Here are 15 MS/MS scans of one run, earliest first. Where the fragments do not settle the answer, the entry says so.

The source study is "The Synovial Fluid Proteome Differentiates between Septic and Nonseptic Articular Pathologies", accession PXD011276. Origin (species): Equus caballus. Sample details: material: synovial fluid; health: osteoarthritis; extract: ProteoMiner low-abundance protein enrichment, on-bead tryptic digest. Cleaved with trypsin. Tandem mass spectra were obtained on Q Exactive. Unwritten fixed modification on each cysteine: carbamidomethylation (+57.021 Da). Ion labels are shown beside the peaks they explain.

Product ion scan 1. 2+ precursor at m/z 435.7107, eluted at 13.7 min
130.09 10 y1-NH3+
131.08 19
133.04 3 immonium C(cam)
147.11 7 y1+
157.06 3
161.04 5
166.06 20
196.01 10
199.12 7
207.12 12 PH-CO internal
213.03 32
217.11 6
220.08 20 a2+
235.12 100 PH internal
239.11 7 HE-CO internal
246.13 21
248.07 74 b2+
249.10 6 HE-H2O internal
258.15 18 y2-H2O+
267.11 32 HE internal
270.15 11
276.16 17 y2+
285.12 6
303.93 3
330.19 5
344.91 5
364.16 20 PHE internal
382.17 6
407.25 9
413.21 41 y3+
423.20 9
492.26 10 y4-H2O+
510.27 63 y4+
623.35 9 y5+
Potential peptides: {"SCIPHEK": "confident"}
Precursor mass error: +0.4 ppm; Bond coverage: 5 of 6; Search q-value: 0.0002; Protein match: Vitamin K-dependent protein Z (PROZ, F6SR87); Taxon: Equus caballus; Measured neutral mass: 869.407 Da

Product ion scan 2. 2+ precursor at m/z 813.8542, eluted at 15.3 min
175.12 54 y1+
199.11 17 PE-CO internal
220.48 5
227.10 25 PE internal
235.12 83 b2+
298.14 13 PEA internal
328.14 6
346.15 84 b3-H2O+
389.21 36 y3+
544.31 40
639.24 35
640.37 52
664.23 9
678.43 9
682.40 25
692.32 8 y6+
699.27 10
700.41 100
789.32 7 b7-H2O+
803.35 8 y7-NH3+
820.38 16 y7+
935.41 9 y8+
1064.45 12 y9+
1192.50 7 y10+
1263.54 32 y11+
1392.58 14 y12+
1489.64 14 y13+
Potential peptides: {"HPEAQEDQSTDVDR": "confident"}
Precursor mass error: +1.3 ppm; Bond coverage: 10 of 13; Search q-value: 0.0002; Protein match: Sushi, nidogen and EGF-like domain-containing protein 1 (SNED1, F6RXB8); Taxon: Equus caballus; Measured neutral mass: 1625.694 Da

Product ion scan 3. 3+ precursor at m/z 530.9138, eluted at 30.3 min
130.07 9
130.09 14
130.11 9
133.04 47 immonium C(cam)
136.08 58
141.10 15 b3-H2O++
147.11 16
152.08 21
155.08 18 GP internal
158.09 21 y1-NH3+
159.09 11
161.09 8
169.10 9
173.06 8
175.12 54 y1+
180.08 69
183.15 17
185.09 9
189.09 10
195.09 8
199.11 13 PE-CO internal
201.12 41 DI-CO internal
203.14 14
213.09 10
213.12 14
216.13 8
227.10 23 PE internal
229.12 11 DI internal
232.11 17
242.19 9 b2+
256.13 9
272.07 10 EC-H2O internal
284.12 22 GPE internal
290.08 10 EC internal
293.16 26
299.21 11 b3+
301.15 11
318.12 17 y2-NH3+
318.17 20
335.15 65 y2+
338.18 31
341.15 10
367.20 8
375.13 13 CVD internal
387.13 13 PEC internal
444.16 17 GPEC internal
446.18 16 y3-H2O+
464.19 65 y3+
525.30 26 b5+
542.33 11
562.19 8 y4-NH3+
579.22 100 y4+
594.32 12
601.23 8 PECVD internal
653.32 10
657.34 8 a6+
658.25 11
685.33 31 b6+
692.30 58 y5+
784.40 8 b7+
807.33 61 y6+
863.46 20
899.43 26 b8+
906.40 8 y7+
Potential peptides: {"KIGPECVDIDECR": "confident"}
Precursor mass error: +1.1 ppm; Bond coverage: 10 of 12; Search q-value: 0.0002; Protein match: EGF-containing fibulin-like extracellular matrix protein 2 (EFEMP2, A0A5F5PL54); Taxon: Equus caballus; Measured neutral mass: 1589.720 Da

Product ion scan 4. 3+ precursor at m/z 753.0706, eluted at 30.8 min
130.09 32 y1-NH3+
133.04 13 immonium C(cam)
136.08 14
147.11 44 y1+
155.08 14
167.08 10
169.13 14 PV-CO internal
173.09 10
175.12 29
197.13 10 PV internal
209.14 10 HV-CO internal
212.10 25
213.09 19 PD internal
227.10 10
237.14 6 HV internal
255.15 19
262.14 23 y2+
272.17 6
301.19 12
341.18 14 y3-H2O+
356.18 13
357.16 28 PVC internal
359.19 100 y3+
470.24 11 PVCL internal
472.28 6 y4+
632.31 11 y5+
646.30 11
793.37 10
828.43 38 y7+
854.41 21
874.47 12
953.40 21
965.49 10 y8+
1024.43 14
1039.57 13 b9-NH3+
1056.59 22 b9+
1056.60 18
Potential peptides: {"LRRPIAFSDHVHPVCLPDK": "probable"}
Precursor mass error: -2.2 ppm; Bond coverage: 8 of 18; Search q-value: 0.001; Protein match: Prothrombin (F2, F7BFJ1); Taxon: Equus caballus; Measured neutral mass: 2256.190 Da

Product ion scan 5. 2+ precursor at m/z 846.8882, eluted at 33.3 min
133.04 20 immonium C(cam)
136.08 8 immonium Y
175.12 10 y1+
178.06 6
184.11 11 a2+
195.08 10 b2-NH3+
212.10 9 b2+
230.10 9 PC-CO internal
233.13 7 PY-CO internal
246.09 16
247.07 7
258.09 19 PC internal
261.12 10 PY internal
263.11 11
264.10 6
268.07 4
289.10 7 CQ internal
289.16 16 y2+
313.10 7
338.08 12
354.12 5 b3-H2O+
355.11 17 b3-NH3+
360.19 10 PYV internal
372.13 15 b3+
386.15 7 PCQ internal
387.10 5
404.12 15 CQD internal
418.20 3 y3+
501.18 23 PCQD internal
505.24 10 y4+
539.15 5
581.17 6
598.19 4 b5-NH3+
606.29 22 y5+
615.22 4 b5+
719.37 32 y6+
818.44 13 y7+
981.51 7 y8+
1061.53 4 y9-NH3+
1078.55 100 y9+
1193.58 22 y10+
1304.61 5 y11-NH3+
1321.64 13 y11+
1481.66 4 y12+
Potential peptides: {"NPCQDPYVLTSENR": "confident"}
Precursor mass error: +2.7 ppm; Bond coverage: 12 of 13; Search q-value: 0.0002; Protein match: EGF-containing fibulin-like extracellular matrix protein 1 (EFEMP1, F6PVG3); Taxon: Equus caballus; Measured neutral mass: 1691.762 Da

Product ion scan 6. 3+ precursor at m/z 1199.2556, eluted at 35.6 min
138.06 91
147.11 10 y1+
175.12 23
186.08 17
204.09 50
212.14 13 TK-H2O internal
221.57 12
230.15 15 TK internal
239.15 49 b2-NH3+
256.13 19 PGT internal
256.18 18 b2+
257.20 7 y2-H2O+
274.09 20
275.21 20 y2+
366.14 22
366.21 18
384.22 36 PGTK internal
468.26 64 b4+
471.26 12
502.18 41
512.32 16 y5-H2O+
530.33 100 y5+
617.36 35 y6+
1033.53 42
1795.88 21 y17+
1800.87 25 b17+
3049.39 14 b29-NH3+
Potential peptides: {"VRPDSSGHGNTRPINPDWGTFEEVSGSVSPGTKK": "possible"}
Measured neutral mass: 3594.745 Da

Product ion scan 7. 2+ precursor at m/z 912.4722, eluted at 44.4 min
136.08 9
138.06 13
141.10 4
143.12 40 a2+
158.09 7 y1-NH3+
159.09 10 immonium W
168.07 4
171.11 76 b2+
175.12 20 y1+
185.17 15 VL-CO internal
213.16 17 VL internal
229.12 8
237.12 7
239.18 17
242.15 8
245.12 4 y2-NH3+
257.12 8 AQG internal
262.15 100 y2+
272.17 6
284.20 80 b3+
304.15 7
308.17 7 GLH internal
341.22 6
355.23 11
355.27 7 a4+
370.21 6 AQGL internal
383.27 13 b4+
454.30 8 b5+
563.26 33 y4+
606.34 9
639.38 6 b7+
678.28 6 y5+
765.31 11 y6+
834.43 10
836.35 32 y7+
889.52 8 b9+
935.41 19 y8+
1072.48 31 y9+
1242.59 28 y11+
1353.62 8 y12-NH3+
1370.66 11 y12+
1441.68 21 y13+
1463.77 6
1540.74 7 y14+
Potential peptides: {"AVLVAQGLHVASDWDSR": "confident"}
Precursor mass error: -1.5 ppm; Bond coverage: 14 of 16; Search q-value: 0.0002; Protein match: Secreted phosphoprotein 1 (SPP1, F7AYC1); Taxon: Equus caballus; Measured neutral mass: 1822.930 Da

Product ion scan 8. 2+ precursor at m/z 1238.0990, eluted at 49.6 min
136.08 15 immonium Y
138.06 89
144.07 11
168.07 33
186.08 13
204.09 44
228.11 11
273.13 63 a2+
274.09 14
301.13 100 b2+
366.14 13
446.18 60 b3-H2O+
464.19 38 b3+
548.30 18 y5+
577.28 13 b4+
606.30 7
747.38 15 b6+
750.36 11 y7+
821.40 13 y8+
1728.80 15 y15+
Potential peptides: {"HYYIGIIETTWNYASDSGEKK": "probable"}
Precursor mass error: +3.2 ppm; Bond coverage: 7 of 20; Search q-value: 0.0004; Protein match: Ceruloplasmin (CP, F6PQ46); Taxon: Equus caballus; Measured neutral mass: 2474.183 Da

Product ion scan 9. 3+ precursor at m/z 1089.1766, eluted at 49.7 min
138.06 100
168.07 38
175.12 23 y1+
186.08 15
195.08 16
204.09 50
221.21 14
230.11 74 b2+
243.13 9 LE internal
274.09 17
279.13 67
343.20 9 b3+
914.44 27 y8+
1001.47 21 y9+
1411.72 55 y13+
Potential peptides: {"TQLEFMSEQCAETNGKPLSLSPGSTSFYR": "probable"}
Precursor mass error: +0.4 ppm; Bond coverage: 6 of 28; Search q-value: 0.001; Protein match: ADAM metallopeptidase with thrombospondin type 1 motif 13 (ADAMTS13, A0A9L0SAN3); Taxon: Equus caballus; Measured neutral mass: 3264.508 Da

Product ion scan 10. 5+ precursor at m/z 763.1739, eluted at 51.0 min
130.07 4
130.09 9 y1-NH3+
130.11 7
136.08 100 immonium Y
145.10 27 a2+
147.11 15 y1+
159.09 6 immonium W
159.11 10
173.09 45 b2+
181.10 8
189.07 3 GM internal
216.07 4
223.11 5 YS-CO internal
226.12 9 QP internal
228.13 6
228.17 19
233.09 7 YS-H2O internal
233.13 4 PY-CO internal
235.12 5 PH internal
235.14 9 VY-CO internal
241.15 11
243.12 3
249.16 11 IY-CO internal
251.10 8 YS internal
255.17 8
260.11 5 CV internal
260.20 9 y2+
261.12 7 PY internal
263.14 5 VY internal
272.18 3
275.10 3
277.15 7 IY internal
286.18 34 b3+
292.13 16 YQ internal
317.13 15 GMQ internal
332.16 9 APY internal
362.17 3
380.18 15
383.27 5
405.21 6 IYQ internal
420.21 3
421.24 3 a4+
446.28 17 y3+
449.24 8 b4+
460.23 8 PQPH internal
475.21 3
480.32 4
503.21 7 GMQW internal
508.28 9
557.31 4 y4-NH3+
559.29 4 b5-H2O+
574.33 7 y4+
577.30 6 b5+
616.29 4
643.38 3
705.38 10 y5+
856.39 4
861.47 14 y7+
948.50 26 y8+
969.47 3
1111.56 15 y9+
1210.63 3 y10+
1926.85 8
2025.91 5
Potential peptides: {"TAIYQPQPHPQPAPYGHCVTDSGVVYSVGMQWLK": "probable"}
Precursor mass error: +1.2 ppm; Bond coverage: 13 of 33; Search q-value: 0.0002; Protein match: Fibronectin (FN1, Q28377); Taxon: Equus caballus; Measured neutral mass: 3810.833 Da

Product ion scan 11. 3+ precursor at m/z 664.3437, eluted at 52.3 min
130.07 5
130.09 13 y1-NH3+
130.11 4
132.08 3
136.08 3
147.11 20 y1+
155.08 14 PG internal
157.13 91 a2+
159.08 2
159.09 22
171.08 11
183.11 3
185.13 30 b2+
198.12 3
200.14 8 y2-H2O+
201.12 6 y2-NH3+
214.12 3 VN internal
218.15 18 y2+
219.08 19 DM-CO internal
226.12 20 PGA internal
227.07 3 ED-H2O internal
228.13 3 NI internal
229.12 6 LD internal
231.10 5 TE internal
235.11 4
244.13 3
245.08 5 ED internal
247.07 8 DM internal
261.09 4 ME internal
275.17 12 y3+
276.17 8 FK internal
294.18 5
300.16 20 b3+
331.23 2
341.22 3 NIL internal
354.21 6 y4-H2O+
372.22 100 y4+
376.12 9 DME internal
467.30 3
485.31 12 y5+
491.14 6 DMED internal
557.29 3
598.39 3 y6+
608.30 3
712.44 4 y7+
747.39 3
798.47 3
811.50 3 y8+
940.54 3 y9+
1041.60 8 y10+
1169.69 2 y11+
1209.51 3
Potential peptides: {"ALDMEDFKTEVNILPGAK": "confident"}
Precursor mass error: +0.6 ppm; Bond coverage: 13 of 17; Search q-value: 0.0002; Protein match: Inter-alpha-trypsin inhibitor heavy chain 2 (ITIH2, F7DAF6); Taxon: Equus caballus; Measured neutral mass: 1990.009 Da

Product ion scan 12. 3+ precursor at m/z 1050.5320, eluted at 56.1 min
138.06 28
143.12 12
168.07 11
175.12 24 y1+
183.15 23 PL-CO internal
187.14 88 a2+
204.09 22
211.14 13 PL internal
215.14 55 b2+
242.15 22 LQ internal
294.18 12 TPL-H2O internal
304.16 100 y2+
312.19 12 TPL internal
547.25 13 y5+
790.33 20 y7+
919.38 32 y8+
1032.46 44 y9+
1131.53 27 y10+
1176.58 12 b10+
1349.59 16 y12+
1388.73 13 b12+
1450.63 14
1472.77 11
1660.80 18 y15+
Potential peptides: {"TILQMSLDHHIVTPLTSMVIENEAGDER": "probable"}
Precursor mass error: +6.6 ppm; Bond coverage: 12 of 27; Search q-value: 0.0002; Protein match: Inter-alpha-trypsin inhibitor heavy chain 2 (ITIH2, F7DAF6); Taxon: Equus caballus; Measured neutral mass: 3148.574 Da

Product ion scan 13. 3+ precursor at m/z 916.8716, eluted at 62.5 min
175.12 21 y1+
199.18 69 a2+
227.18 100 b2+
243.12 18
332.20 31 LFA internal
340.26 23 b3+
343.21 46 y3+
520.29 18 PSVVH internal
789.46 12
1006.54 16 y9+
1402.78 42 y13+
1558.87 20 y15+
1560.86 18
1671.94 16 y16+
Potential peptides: {"LLLFAPSVVHLGVPLSVGLQLHDAPR": "probable"}
Precursor mass error: +2.9 ppm; Bond coverage: 8 of 25; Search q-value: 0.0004; Protein match: C4a anaphylatoxin (LOC100059239, A0A9L0R7H5); Taxon: Equus caballus; Measured neutral mass: 2747.593 Da

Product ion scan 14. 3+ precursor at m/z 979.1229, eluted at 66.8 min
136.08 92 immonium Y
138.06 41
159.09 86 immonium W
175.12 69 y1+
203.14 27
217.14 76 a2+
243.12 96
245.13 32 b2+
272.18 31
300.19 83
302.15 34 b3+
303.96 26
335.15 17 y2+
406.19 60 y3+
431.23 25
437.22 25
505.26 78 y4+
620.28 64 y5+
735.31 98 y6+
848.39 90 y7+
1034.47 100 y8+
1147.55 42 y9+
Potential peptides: {"MLGYSTGTAITSFGGGTGEIWLDDVACR": "probable"}
Precursor mass error: -2.0 ppm; Bond coverage: 11 of 27; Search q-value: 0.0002; Protein match: Macrophage receptor with collagenous structure (MARCO, A0A3Q2I6Q7); Taxon: Equus caballus; Measured neutral mass: 2934.347 Da

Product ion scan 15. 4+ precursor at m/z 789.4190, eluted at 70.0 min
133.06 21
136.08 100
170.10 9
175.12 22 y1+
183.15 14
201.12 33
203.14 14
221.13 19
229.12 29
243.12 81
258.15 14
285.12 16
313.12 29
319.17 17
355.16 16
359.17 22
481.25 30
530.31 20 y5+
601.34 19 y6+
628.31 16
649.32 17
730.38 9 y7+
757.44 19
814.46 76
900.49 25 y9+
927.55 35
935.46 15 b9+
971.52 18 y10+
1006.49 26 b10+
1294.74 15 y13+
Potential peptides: {"DGQEHGVVLAPDGSTVAVQPLLAGLEAGLQGR": "probable"}
Precursor mass error: +1.6 ppm; Bond coverage: 9 of 31; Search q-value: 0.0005; Protein match: Peptidoglycan recognition protein 2 (A0A3Q2HAH3); Taxon: Equus caballus; Measured neutral mass: 3153.647 Da
Probably co-isolated: DLYSGLIGPLIVCR, 2+, precursor 788.43. Ions: b2+ 229.12, b6+ 649.32, y6+ 757.44, y7+ 814.46, y8+ 927.55